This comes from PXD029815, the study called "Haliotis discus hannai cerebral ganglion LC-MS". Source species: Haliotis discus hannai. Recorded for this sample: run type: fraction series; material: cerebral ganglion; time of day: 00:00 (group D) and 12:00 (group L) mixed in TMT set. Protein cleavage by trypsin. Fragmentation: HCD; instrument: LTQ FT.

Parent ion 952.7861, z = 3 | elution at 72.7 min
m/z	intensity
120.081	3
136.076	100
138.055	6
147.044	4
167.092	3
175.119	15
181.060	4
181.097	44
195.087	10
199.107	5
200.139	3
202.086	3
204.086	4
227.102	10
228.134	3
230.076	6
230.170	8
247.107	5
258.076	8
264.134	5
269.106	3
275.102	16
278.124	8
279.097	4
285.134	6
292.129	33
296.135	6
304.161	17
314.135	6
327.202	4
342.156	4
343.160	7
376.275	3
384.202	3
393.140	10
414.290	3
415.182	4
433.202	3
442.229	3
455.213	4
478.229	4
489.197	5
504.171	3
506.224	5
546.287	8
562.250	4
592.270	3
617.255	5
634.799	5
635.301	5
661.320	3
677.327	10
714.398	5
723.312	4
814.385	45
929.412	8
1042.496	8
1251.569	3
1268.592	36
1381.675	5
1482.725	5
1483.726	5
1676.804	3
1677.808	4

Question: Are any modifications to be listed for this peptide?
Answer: No reportable modification.

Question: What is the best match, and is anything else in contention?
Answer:
1. YQYDNLVFHGHTIPELDHMLEER (99%)

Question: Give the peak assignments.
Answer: 120.081 [imm(F)], 136.076 [imm(Y)], 167.092 [int HG-28], 175.119 [y1], 195.087 [int HG], 199.107 [int PE-28], 200.139 [int NL-28], 227.102 [int PE], 228.134 [int NL], 230.076 [int DN], 264.134 [a2], 269.106 [int HM], 275.102 [b2-17], 278.124 [int GHT-18], 279.097 [int YD], 285.134 [int FH], 292.129 [b2], 296.135 [int GHT], 304.161 [y2], 327.202 [int NLV], 342.156 [int FHG], 343.160 [int DNL], 384.202 [int VFH], 393.140 [int YDN], 433.202 [y3], 442.229 [int DNLV], 455.213 [int PELD], 506.224 [int YDNL], 546.287 [y4], 592.270 [int PELDH], 634.799 [y10^2], 635.301 [y10^2 M+1], 677.327 [y5], 723.312 [int PELDHM], 814.385 [y6], 929.412 [y7], 1042.496 [y8], 1251.569 [y10-17], 1268.592 [y10], 1381.675 [y11], 1482.725 [y12], 1483.726 [y12 M+1], 1676.804 [y14], 1677.808 [y14 M+1]

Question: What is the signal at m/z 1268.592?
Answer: m/z 1268.592, ion y10, the last 10 residues (PELDHMLEER), charge 1+.

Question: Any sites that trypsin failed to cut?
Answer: No missed cleavages.

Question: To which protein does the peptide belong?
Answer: Hemocyanin type 1 (A0A7R6RYX0), residues 2785 to 2807.